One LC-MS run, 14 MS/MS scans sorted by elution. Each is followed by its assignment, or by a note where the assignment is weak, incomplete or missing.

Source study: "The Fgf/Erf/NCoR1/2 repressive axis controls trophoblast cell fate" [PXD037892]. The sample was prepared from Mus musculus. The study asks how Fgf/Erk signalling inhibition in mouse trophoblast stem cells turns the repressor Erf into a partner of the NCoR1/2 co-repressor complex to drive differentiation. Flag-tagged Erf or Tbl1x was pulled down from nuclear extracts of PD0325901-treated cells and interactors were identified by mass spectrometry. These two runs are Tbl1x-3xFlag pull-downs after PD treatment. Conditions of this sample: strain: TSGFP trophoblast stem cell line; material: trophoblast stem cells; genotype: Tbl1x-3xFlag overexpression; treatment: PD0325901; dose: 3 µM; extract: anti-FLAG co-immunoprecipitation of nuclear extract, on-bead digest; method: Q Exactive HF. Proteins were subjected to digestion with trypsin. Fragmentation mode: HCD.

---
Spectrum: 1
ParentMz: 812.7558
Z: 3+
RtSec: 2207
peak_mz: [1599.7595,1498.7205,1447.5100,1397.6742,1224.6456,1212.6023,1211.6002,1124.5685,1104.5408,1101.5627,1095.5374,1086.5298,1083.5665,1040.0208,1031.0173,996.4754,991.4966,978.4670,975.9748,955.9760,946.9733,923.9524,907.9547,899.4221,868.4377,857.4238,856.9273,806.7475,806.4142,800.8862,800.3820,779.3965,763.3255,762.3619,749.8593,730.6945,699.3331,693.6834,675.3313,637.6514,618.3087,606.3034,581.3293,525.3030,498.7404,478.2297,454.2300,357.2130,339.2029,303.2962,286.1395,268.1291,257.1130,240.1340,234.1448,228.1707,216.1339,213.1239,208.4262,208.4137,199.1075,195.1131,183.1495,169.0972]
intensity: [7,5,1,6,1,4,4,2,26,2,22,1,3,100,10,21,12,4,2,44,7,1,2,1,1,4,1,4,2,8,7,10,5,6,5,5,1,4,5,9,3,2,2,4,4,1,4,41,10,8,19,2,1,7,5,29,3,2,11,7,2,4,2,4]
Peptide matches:
  VKEPAPTLTTGESKPHSGPGTESK selected as M+1: 99%
Explained intensity: 82%
Bonds covered: 17 of 23
Species: Mus musculus
Precursor neutral mass: 2435.246 Da (M+1 peak)
Stretches of unproven order: P6-T7, G11-E12, P19-E22, S23-K24
Peaks accounted for: 169.0972 int(PA), 199.1075 int(PT), 216.1339 y2-H2O, 228.1707 b2, 234.1448 y2, 339.2029 b3-H2O, 357.2130 b3, 498.7404 y10 2+, 525.3030 b5, 581.3293 int(PAPTLT), 606.3034 y12 2+, 618.3087 y6, 675.3313 y7, 693.6834 y21 3+, 699.3331 y14 2+, 749.8593 y15 2+, 762.3619 y8, 779.3965 y23 3+, 800.3820 y16 2+, 800.8862 y16 2+ M+1, 806.4142 precursor-H2O 3+, 806.7475 precursor-NH3 3+, 856.9273 y17 2+, 857.4238 y17 2+ M+1, 899.4221 y9, 946.9733 y19-H2O 2+, 955.9760 y19 2+, 978.4670 y10-H2O, 991.4966 y20 2+, 996.4754 y10, 1031.0173 y21-H2O 2+, 1040.0208 y21 2+, 1095.5374 y22-H2O 2+, 1101.5627 b22 2+, 1104.5408 y22 2+, 1124.5685 y11, 1211.6002 y12, 1212.6023 y12 M+1, 1224.6456 b12, 1397.6742 y14, 1498.7205 y15, 1599.7595 y16

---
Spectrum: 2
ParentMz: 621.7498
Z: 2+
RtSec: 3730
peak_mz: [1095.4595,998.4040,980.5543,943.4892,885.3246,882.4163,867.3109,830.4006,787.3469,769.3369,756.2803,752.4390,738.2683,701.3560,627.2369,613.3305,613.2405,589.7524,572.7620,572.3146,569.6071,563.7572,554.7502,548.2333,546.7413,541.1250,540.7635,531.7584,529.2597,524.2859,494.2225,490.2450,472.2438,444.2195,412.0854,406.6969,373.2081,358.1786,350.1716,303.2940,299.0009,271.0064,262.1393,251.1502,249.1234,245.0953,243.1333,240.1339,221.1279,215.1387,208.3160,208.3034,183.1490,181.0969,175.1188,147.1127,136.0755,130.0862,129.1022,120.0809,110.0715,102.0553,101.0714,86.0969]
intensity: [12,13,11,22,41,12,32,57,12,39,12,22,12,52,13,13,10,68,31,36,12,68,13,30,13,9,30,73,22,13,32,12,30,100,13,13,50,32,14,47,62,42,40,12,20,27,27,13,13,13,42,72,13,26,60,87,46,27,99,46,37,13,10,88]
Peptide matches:
  M[Oxidation]PIEESS[Phospho]PEK: 80%
  M[Oxidation]PIEES[Phospho]SPEK: 15%
The site of the modification is ambiguous.
Species: Mus musculus
Precursor neutral mass: 1241.485 Da
Peaks accounted for under the best match: 86.0969 L/I immonium, 102.0553 E immonium, 129.1022 y1-H2O, 130.0862 y1-NH3, 147.1127 y1, 181.0969 b2-CH4SO, 245.0953 b2, 358.1786 b3, 373.2081 y3, 529.2597 y5-H3PO4, 548.2333 y9 2+, 572.7620 precursor-H3PO4 2+, 589.7524 precursor-CH4SO 2+, 613.2405 precursor-NH3 2+, 627.2369 y5, 738.2683 y6-H2O, 756.2803 y6, 787.3469 y7-H3PO4, 867.3109 y7-H2O, 885.3246 y7, 998.4040 y8, 1095.4595 y9

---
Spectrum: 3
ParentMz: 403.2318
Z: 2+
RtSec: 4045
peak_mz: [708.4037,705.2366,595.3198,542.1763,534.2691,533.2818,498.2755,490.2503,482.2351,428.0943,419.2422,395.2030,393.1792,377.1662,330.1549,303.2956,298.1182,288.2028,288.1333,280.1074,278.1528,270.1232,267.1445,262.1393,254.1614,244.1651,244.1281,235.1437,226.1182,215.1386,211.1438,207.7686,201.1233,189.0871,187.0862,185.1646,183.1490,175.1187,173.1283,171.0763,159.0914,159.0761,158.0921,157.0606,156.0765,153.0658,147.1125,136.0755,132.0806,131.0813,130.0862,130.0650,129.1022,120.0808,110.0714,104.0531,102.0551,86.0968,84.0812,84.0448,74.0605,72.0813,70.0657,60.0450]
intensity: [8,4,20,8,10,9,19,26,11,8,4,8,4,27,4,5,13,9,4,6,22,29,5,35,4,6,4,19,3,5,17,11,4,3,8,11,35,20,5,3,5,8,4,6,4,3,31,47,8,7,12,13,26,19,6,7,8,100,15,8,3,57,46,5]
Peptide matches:
  PLLSGYR: 75%
Precursor neutral mass: 804.449 Da
Peaks accounted for: 60.0450 S immonium, 70.0657 P immonium, 86.0968 L/I immonium, 136.0755 Y immonium, 158.0921 y1-NH3, 175.1187 y1, 183.1490 a2, 211.1438 b2, 395.2030 y3, 482.2351 y4, 595.3198 y5, 708.4037 y6

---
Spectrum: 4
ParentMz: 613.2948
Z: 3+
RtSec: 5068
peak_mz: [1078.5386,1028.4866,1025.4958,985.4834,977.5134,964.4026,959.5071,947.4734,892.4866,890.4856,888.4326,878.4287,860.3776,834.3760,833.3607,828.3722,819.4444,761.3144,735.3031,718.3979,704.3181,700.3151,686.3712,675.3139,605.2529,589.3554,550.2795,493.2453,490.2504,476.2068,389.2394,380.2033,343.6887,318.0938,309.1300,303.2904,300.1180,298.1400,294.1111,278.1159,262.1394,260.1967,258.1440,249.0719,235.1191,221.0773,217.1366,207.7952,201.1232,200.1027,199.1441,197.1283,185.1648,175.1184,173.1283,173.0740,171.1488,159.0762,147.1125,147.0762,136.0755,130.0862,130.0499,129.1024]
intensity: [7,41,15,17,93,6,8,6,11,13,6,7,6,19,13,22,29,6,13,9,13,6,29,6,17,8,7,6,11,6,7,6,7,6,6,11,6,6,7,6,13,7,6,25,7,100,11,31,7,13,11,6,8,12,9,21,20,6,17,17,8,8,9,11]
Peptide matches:
  EDSIGHNVPSDPVLDDK selected as M+1: 90%
Explained intensity: 17%
Bonds covered: 6 of 16
Species: Mus musculus
Precursor neutral mass: 1836.863 Da (M+1 peak)
Stretches of unproven order: E1-V8, S10-D11, P12-V13, L14-D15
Peaks accounted for: 129.1024 y1-H2O, 130.0862 y1-NH3, 147.1125 y1, 262.1394 y2, 343.6887 y6 2+, 490.2504 y4, 493.2453 y9 2+, 686.3712 y6, 735.3031 b7-H2O, 834.3760 b8-H2O, 888.4326 y8, 985.4834 y9

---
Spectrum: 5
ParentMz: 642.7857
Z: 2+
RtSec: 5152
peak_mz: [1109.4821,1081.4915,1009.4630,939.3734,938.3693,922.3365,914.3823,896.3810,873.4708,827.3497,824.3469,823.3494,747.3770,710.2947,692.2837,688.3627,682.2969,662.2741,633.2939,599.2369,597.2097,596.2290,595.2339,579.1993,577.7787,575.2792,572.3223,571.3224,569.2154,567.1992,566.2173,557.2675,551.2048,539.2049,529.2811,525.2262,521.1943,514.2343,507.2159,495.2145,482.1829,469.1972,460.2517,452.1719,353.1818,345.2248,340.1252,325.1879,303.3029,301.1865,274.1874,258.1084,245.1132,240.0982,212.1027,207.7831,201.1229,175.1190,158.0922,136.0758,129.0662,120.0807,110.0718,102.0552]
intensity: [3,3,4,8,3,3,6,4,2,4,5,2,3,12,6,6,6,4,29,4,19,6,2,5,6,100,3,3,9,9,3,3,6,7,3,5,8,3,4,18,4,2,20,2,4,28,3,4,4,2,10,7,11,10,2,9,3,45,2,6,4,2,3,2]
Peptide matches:
  EQISDIDDAVR, carrying an aluminium ion in place of three protons (+23.958 Da) at an undetermined site: 90%
Species: Mus musculus
Precursor neutral mass: 1283.557 Da
Peaks accounted for: 102.0552 a1, 158.0922 y1-NH3, 175.1190 y1, 201.1229 int(IS), 240.0982 b2-H2O, 258.1084 b2, 274.1874 y2, 345.2248 y3, 353.1818 b3-H2O, 460.2517 y4, 514.2343 y9 2+, 557.2675 y5-H2O, 569.2154 a5, 575.2792 y5, 579.1993 b5-H2O, 597.2097 b5, 682.2969 a6, 688.3627 y6, 692.2837 b6-H2O, 710.2947 b6, 827.3497 y7, 914.3823 y8, 922.3365 b8-H2O, 1009.4630 y9-H2O

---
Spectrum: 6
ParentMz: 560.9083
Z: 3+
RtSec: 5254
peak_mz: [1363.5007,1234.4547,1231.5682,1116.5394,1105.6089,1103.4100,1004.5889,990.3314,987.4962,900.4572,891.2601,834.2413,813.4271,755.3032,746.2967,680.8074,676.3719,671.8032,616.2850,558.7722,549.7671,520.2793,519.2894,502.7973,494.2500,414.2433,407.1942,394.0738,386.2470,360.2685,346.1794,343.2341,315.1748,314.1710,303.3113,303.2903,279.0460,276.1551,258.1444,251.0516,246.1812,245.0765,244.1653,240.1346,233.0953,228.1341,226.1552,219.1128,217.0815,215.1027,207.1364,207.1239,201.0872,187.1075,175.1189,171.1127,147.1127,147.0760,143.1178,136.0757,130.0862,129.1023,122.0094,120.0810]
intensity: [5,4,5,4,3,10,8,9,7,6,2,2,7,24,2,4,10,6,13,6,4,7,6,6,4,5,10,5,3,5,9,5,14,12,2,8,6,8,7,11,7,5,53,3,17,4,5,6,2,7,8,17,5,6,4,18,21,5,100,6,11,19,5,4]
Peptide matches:
  GIC[Methylthio]EDESSHGVIMEK selected as M+1: 99%
Explained intensity: 54%
Bonds covered: 12 of 14
Species: Mus musculus
Precursor neutral mass: 1679.703 Da (M+1 peak)
Stretches of unproven order: G1-I2, G10-V11
Peaks accounted for: 129.1023 y1-H2O, 130.0862 y1-NH3, 143.1178 a2, 147.1127 y1, 171.1127 b2, 217.0815 int(ES), 245.0765 int(ED), 251.0516 int(C[Methylthio]E-CO), 258.1444 y2-H2O, 276.1551 y2, 279.0460 int(C[Methylthio]E), 394.0738 int(C[Methylthio]ED), 407.1942 y3, 494.2500 y9 2+, 520.2793 y4, 549.7671 y10-H2O 2+, 558.7722 y10 2+, 616.2850 y11 2+, 671.8032 y12-H2O 2+, 676.3719 y6, 680.8074 y12 2+, 746.2967 y13-H2O 2+, 755.3032 y13 2+, 813.4271 y7, 900.4572 y8, 987.4962 y9, 1116.5394 y10, 1231.5682 y11

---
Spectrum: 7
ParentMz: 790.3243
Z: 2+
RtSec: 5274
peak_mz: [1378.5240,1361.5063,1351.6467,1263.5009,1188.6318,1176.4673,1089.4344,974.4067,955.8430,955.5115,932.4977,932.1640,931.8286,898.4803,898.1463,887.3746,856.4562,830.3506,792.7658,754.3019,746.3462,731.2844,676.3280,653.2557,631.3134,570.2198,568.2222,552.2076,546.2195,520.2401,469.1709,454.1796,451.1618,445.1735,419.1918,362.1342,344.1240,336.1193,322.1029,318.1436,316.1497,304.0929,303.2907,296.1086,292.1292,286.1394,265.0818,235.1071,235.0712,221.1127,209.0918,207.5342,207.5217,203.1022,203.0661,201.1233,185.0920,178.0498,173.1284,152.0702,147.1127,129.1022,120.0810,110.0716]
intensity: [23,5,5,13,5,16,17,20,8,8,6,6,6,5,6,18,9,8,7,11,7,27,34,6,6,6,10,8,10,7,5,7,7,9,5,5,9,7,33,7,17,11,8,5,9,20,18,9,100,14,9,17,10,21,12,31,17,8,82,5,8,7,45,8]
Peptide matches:
  SLDSSDSGVYNSAC[Methylthio]K selected as M+1: 99%
Explained intensity: 35%
Bonds covered: 12 of 14
Species: Mus musculus
Precursor neutral mass: 1578.634 Da (M+1 peak)
Stretches of unproven order: S1-L2, S12-A13
Peaks accounted for: 129.1022 y1-H2O, 147.1127 y1, 173.1284 a2, 201.1233 b2, 296.1086 y2, 316.1497 b3, 454.1796 y4, 568.2222 y5, 731.2844 y6, 830.3506 y7, 887.3746 y8, 974.4067 y9, 1089.4344 y10, 1176.4673 y11, 1263.5009 y12, 1361.5063 y13-NH3, 1378.5240 y13

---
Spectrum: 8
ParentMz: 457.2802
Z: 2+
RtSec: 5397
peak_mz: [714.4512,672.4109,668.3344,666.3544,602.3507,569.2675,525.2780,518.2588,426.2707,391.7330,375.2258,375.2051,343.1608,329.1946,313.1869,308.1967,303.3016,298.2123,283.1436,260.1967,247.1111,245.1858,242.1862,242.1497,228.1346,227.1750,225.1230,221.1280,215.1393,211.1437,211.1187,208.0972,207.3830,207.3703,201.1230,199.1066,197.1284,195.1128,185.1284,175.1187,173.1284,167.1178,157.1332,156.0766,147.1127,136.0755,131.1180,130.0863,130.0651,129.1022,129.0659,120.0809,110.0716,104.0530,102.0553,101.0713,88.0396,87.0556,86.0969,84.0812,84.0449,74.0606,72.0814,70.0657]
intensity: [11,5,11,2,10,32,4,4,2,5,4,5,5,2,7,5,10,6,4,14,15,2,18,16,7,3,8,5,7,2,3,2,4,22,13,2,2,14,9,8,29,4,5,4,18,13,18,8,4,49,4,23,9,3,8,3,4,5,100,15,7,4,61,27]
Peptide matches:
  LQAILKPM: 30%
  LQALLEAR: 25%
Another sequence also explains some of the peaks.
Precursor neutral mass: 912.546 Da
Peaks accounted for under the best match: 70.0657 P immonium, 84.0449 Q-NH3 immonium, 84.0812 K-NH3 immonium, 86.0969 L/I immonium, 101.0713 Q immonium, 104.0530 M immonium, 225.1230 b2-NH3, 242.1497 b2, 247.1111 y2, 298.2123 int(AIL), 313.1869 b3, 375.2051 y3, 426.2707 b4, 672.4109 y6

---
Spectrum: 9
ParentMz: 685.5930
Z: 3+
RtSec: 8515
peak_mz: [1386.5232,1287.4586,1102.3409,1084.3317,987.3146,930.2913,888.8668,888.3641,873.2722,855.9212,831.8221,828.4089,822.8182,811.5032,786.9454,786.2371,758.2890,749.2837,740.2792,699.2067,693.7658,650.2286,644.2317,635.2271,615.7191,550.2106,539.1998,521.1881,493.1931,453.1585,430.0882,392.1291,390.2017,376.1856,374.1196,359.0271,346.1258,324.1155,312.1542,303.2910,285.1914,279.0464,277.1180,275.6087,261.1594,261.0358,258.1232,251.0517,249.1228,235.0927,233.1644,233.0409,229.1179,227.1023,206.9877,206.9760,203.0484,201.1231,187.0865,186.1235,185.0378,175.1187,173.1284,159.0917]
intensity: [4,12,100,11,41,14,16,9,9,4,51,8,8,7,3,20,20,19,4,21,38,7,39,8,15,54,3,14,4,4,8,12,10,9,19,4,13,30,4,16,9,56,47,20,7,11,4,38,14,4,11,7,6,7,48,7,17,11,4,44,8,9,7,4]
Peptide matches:
  EC[Methylthio]IFEVGKNGGSSC[Trioxidation]PEC[Methylthio]R: 35%
Precursor neutral mass: 2053.757 Da
Peaks accounted for: 175.1187 y1, 251.0517 a2, 261.0358 b2-H2O, 275.6087 y4 2+, 279.0464 b2, 285.1914 int(VGK), 324.1155 y2, 374.1196 b3-H2O, 376.1856 int(FEV), 390.2017 int(IFE), 392.1291 b3, 453.1585 y3, 521.1881 b4-H2O, 539.1998 b4, 550.2106 y4, 650.2286 b5-H2O, 888.8668 y16 2+

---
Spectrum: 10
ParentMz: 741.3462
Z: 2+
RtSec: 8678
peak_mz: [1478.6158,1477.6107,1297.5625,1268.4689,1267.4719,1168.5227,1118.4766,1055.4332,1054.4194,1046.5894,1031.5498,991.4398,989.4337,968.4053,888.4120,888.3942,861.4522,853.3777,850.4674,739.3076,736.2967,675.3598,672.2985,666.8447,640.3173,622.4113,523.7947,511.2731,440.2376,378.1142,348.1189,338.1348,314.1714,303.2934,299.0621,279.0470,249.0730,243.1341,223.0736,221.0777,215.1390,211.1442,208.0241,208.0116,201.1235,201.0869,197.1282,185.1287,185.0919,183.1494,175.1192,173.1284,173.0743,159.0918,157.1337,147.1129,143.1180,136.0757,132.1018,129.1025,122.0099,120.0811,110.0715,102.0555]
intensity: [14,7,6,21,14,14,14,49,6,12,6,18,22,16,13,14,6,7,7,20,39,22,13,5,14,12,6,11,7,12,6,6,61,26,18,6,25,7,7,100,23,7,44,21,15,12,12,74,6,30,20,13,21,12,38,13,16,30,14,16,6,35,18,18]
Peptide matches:
  LAEISDVW[Dioxidation]EEMK: 60%
  LAEISDVWEEM[Dioxidation]K: 30%
The site of the modification is ambiguous.
Species: Mus musculus
Precursor neutral mass: 1480.678 Da
Peaks accounted for under the best match: 102.0555 E immonium, 129.1025 y1-H2O, 147.1129 y1, 157.1337 a2, 159.0918 W immonium, 185.1287 b2, 314.1714 b3, 736.2967 y5-H2O, 853.3777 y6, 968.4053 y7, 1055.4332 y8, 1168.5227 y9, 1297.5625 y10

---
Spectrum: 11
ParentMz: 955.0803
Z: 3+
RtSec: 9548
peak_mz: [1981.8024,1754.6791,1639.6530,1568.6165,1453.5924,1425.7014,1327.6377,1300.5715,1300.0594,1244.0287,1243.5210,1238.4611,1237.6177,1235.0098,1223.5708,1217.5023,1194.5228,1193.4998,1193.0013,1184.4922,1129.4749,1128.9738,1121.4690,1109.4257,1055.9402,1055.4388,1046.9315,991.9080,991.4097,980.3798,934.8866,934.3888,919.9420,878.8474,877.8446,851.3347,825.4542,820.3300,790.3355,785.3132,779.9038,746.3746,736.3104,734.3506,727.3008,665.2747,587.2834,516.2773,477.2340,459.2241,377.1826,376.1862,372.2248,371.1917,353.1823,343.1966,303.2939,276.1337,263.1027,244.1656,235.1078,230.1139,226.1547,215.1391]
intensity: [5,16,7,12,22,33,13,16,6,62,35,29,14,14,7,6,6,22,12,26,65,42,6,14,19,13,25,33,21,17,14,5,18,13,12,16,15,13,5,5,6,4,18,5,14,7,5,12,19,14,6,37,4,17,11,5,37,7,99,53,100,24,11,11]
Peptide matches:
  DFLTQFQNLDADSKEEEDAC[Methylthio]GSQPK selected as M+2: 99%
Explained intensity: 83%
Bonds covered: 20 of 24
Species: Mus musculus
Precursor neutral mass: 2862.219 Da (M+2 peak)
Stretches of unproven order: D1-F2, S13-K14, G21-S22, P24-K25
Peaks accounted for: 215.1391 int(LT), 226.1547 y2-H2O, 230.1139 int(TQ), 235.1078 a2, 244.1656 y2, 263.1027 b2, 276.1337 int(QF), 343.1966 int(LTQ), 372.2248 y3, 376.1862 b3, 377.1826 int(TQF), 459.2241 b4-H2O, 477.2340 b4, 516.2773 y5, 587.2834 b5-H2O, 665.2747 y6, 727.3008 y13 2+, 734.3506 b6-H2O, 736.3104 y7, 820.3300 y15 2+, 851.3347 y8, 877.8446 y16 2+, 934.3888 y17 2+, 934.8866 y17 2+ M+1, 980.3798 y9, 991.4097 y18 2+, 991.9080 y18 2+ M+1, 1046.9315 y19-NH3 2+, 1055.4388 y19 2+, 1055.9402 y19 2+ M+1, 1109.4257 y10, 1128.9738 y20 2+, 1129.4749 y20 2+ M+1, 1184.4922 y21-NH3 2+, 1193.0013 y21 2+, 1193.4998 y21 2+ M+1, 1235.0098 y22-NH3 2+, 1238.4611 y11, 1243.5210 y22 2+, 1244.0287 y22 2+ M+1, 1300.0594 y23 2+, 1300.5715 y23 2+ M+1, 1453.5924 y13, 1568.6165 y14, 1639.6530 y15, 1754.6791 y16, 1981.8024 y18

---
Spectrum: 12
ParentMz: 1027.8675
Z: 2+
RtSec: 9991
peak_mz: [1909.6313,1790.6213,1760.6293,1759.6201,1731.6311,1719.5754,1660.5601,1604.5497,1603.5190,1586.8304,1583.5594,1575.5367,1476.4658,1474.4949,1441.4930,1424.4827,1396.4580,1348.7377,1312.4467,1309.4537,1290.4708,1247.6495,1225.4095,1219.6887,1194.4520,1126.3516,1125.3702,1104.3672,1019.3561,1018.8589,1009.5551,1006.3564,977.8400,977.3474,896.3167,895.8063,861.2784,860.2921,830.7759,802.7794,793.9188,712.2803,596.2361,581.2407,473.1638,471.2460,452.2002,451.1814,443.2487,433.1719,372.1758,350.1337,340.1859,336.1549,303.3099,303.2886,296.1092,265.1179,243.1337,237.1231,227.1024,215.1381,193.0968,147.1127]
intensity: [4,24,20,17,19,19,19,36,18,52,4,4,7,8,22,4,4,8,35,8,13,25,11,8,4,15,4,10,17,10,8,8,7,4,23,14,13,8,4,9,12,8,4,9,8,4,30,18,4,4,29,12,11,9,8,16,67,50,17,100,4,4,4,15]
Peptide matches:
  TYADYESVNEC[Methylthio]MEGVC[Methylthio]K + a sodium ion in place of a proton (+21.982 Da) (site open): 90%
Species: Mus musculus
Precursor neutral mass: 2053.720 Da
Peaks accounted for: 147.1127 y1, 237.1231 a2, 265.1179 b2, 296.1092 y2, 336.1549 b3, 350.1337 int(YAD), 433.1719 b4-H2O, 451.1814 b4, 452.2002 y4, 581.2407 y5, 596.2361 b5-H2O, 712.2803 y6, 802.7794 y13 2+, 860.2921 y14 2+, 861.2784 y7, 895.8063 y15 2+, 977.3474 y16 2+, 1018.8589 precursor-H2O 2+, 1019.3561 precursor-NH3 2+, 1126.3516 y9, 1194.4520 b10, 1225.4095 y10, 1312.4467 y11, 1441.4930 y12, 1474.4949 b12, 1575.5367 a13, 1603.5190 b13, 1604.5497 y13, 1660.5601 b14, 1719.5754 y14, 1731.6311 a15, 1759.6201 b15, 1760.6293 b15 M+1, 1790.6213 y15

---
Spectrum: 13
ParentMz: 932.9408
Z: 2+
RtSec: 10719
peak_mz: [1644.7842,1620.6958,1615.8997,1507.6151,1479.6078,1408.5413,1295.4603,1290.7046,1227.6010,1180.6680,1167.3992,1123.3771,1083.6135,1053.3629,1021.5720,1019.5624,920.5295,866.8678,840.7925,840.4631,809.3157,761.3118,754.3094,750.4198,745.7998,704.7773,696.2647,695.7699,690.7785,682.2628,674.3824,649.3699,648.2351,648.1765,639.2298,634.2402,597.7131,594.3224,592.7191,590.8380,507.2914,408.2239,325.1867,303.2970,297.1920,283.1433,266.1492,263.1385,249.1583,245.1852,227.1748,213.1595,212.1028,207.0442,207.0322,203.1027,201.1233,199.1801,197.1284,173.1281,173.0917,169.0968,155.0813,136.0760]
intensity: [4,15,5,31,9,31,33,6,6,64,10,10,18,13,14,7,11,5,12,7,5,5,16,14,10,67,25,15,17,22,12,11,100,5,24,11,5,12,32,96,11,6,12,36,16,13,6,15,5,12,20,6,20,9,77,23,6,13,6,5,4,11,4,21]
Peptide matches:
  TASDDREC[Methylthio]ENQLVLLL: 90%
Explained intensity: 38%
Bonds covered: 7 of 15
Species: Mus musculus
Precursor neutral mass: 1863.867 Da
Stretches of unproven order: T1-A2, S3-E9
Peaks accounted for: 155.0813 b2-H2O, 173.0917 b2, 227.1748 y2-H2O, 245.1852 y2, 639.2298 b11-H2O 2+, 648.2351 b11 2+, 695.7699 b12-H2O 2+, 696.2647 b12-NH3 2+, 704.7773 b12 2+, 745.7998 b13-NH3 2+, 754.3094 b13 2+, 1053.3629 b9, 1167.3992 b10, 1295.4603 b11, 1408.5413 b12, 1479.6078 a13, 1507.6151 b13, 1620.6958 b14

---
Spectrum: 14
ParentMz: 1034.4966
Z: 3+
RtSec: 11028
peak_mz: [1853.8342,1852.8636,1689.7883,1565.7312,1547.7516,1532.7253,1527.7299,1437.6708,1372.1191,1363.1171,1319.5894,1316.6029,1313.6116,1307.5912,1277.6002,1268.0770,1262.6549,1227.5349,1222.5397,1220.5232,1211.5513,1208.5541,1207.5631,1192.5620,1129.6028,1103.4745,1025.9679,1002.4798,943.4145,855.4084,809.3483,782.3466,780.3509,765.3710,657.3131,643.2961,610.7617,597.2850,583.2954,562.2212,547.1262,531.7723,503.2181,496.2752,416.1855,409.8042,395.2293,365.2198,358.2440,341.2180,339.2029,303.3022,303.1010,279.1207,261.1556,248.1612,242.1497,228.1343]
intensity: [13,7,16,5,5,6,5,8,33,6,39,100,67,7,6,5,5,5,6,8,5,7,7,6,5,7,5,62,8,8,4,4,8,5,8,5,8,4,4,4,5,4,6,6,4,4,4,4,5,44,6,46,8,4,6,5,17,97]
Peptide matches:
  NIIQPPSC[Methylthio]VLHYYNVPLC[Methylthio]VTEETFTK selected as M+1: 85%
Explained intensity: 55%
Bonds covered: 12 of 25
Species: Mus musculus
Precursor neutral mass: 3100.468 Da (M+1 peak)
Stretches of unproven order: N1-I2, P6-H11, Y13-V15, P16-L17, C18-V19, T20-E22, T25-K26
Peaks accounted for: 228.1343 b2, 242.1497 int(IQ), 248.1612 y2, 339.2029 int(IQP), 341.2180 b3, 395.2293 y3, 496.2752 y4, 643.2961 int(PPSC[Methylthio]VL), 657.3131 y11 2+, 855.4084 y7, 1103.4745 y9, 1268.0770 y21 2+, 1307.5912 y22-H2O 2+, 1313.6116 y11, 1316.6029 y22 2+, 1372.1191 y23-NH3 2+, 1689.7883 y14, 1852.8636 y15